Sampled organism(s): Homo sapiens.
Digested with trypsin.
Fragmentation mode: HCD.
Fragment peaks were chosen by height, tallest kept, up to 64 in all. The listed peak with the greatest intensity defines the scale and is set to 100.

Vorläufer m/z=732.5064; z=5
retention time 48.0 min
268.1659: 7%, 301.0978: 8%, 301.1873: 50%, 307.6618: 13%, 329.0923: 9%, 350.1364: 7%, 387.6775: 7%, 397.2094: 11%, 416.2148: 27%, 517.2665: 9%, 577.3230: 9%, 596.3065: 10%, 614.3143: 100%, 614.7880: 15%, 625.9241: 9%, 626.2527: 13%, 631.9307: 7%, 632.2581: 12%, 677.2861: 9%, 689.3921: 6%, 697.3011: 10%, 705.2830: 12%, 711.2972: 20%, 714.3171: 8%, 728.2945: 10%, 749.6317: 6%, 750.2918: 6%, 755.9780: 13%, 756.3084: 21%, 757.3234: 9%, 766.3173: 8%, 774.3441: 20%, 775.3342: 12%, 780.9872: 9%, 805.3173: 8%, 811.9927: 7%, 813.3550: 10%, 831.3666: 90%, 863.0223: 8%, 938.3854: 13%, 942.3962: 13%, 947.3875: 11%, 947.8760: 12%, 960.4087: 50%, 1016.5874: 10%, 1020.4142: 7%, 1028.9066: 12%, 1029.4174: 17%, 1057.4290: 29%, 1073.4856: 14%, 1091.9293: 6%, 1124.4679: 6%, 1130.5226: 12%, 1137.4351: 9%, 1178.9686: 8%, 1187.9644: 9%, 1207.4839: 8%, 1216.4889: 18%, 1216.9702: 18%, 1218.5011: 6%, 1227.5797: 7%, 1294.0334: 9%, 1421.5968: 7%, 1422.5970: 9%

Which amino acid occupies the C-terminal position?
Residue: lysine (K).

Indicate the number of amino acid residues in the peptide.
Its length is 33 residues.

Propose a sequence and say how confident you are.
YADAGHVC[Carbamidomethyl]HLC[Carbamidomethyl]HPNC[Carbamidomethyl]TYGC[Carbamidomethyl]TGPGLEGC[Carbamidomethyl]PTN[Deamidated]GPK (confidence 99%)

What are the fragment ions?
301.1873 [y3], 416.2148 [y4], 517.2665 [y5], 614.3143 [y6], 307.6618 [y6++], 774.3441 [y7], 387.6775 [y7++], 831.3666 [y8], 960.4087 [y9], 1073.4856 [y10], 1130.5226 [y11], 1227.5797 [y12], 350.1364 [b3], 714.3171 [b7], 1421.5968 [b12], 711.2972 [b12++], 947.3875 [b16++], 631.9307 [b16+++], 1028.9066 [b17++], 1057.4290 [b18++], 705.2830 [b18+++], 1137.4351 [b19++], 1187.9644 [b20++], 1216.4889 [b21++], 596.3065 [y6-H2O], 757.3234 [y7-NH3], 813.3550 [y8-H2O], 942.3962 [y9-H2O], 938.3854 [b16-H2O++], 1020.4142 [b17-NH3++], 1178.9686 [b20-H2O++], 1207.4839 [b21-H2O++], 268.1659 [internal PGL], 397.2094 [internal PGLE], 1029.4174 [b17++ 13C], 1422.5970 [b12 13C]

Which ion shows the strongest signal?
m/z 614.3143 is assigned as y6, that is, the last 6 residues (PTNGPK), charge 1+.

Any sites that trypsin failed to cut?
There are none.

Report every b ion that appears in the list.
b3, b7, b12, b16, b17, b18, b19, b20 and b21.

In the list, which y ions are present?
y3, y4, y5, y6, y7, y8, y9, y10, y11 and y12.